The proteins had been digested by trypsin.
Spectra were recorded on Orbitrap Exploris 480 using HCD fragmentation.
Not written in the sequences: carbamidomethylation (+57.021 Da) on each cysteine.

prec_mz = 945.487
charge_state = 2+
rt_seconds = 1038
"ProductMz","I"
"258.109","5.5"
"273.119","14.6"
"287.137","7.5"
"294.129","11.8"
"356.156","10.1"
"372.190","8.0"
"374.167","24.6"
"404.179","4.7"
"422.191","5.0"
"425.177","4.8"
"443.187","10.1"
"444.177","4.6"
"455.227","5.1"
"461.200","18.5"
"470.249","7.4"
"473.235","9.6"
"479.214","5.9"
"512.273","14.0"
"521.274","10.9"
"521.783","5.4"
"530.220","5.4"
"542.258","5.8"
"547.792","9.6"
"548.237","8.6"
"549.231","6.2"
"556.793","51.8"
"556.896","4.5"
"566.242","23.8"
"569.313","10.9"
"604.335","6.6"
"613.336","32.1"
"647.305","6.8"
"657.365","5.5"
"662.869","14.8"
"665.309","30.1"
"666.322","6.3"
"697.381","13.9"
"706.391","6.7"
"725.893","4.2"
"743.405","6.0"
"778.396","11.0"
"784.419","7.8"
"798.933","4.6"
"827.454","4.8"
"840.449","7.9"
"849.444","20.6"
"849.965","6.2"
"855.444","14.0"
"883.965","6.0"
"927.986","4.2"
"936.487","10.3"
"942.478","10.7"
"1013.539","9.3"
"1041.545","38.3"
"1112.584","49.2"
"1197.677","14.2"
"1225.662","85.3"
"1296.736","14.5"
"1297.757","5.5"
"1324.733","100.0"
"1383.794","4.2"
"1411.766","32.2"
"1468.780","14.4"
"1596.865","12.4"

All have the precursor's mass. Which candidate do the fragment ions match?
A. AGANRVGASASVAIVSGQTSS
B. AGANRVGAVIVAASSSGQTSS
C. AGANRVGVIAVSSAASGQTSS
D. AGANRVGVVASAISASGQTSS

Best fit: A
Looking at matched b and y ions, we get 26 for A, 15 for B, 14 for C and 14 for D.

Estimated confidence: 99%
Explained peaks: 294.13 -> y3 | 422.19 -> y4 | 479.21 -> y5 | 566.24 -> y6 | 665.31 -> y7 | 778.40 -> y8 | 849.44 -> y9 | 470.25 -> b5 | 569.31 -> b6 | 697.38 -> b8 | 784.42 -> b9 | 855.44 -> b10 | 942.48 -> b11 | 1041.55 -> b12 | 521.27 -> b12++ | 1112.58 -> b13 | 556.79 -> b13++ | 1225.66 -> b14 | 613.34 -> b14++ | 1324.73 -> b15 | 662.87 -> b15++ | 1411.77 -> b16 | 706.39 -> b16++ | 1468.78 -> b17 | 1596.87 -> b18 | 798.93 -> b18++ | 404.18 -> y4-H2O | 461.20 -> y5-H2O | 548.24 -> y6-H2O | 647.31 -> y7-H2O | 512.27 -> b12-H2O++ | 547.79 -> b13-H2O++ | 604.34 -> b14-H2O++ | 725.89 -> b17-H2O++ | 840.45 -> b19-H2O++ | 883.97 -> b20-H2O++ | 827.45 -> a10 | 1197.68 -> a14 | 1296.74 -> a15 | 936.49 -> parent-H2O++ | 273.12 -> internal SGQ | 287.14 -> internal GQT | 372.19 -> internal VSGQ | 374.17 -> internal SGQT